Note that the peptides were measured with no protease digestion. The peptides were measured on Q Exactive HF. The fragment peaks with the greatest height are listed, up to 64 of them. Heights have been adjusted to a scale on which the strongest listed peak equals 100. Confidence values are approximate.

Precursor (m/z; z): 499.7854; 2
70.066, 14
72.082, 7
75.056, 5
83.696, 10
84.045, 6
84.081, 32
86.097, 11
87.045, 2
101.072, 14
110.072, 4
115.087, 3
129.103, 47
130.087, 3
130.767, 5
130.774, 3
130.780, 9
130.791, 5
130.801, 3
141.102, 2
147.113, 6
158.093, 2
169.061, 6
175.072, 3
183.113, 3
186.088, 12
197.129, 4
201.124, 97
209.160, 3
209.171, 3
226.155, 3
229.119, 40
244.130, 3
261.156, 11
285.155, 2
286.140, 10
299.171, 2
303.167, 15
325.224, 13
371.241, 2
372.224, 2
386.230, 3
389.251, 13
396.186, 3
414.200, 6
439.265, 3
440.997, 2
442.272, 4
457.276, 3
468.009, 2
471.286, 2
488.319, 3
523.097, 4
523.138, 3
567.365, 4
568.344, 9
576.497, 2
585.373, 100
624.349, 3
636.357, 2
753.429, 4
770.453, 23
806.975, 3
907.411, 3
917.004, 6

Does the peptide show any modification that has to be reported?
No reportable modification.

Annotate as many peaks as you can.
70.066 imm. P; 72.082 imm. V; 84.045 imm. Q-NH3; 84.081 imm. K-NH3; 86.097 imm. L/I; 101.072 imm. Q; 129.103 y1-H2O; 130.087 y1-NH3; 147.113 y1; 158.093 internal GQ-CO; 186.088 internal GQ; 197.129 internal PV; 201.124 a2; 229.119 b2; 244.130 y2-NH3; 261.156 y2; 286.140 b3; 299.171 internal LGQ; 325.224 internal PVK; 371.241 y3-H2O; 372.224 y3-NH3; 389.251 y3; 396.186 b4-H2O; 414.200 b4; 439.265 internal PVKN; 442.272 y8 2+; 488.319 y4; 568.344 y5-NH3; 585.373 y5; 753.429 y7-NH3; 770.453 y7

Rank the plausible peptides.
DLGQPVKNK
Estimated probability: 99%